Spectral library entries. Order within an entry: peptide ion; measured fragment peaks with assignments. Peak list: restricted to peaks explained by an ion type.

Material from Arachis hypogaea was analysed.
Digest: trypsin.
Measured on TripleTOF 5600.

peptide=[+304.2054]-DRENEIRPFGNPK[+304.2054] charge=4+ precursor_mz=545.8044
302.15 6 internal-PFG
416.19 8 internal-PFGN
420.24 27 b1
451.33 12 y1
474.74 15 b5^2
548.35 8 a2
548.37 15 y2
808.42 5 b11-NH3^2
819.43 7 b4
931.46 6 b5-NH3
1061.55 8 b6
1200.61 18 b7-NH3
1232.74 5 y8
1501.77 7 b10-NH3
1632.85 12 b11
2180.19 100 precursor
Reliability: near certain

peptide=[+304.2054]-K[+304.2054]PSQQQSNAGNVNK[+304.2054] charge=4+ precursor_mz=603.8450
305.21 48 cleaved tag
369.26 100 b1^2
441.21 17 internal-PSQQ
451.31 60 y1
548.34 21 y2-NH3
565.37 97 y2
664.44 19 y3
789.44 19 b9^2
817.96 19 b10^2
818.48 20 y5-NH3
874.98 17 b11^2
921.59 16 b3
1177.71 25 b5
Reliability: near certain

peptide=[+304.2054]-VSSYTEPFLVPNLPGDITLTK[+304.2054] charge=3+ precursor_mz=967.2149
136.08 14 immonium Y
270.11 25 internal-PGD
383.19 10 internal-LPGD
404.28 46 b1
451.31 11 y1
491.31 11 b2
552.37 24 y2
560.34 7 b3-H2O
578.35 15 b3
766.50 14 y4
824.43 8 b5-H2O
842.44 14 b5
879.59 7 y5
943.51 9 a6
953.48 8 b6-H2O
971.49 100 b6
1068.55 8 b7
1148.69 9 y8
1215.62 24 b8
1328.69 15 b9
1427.79 12 b10
1472.85 18 y11
Reliability: near certain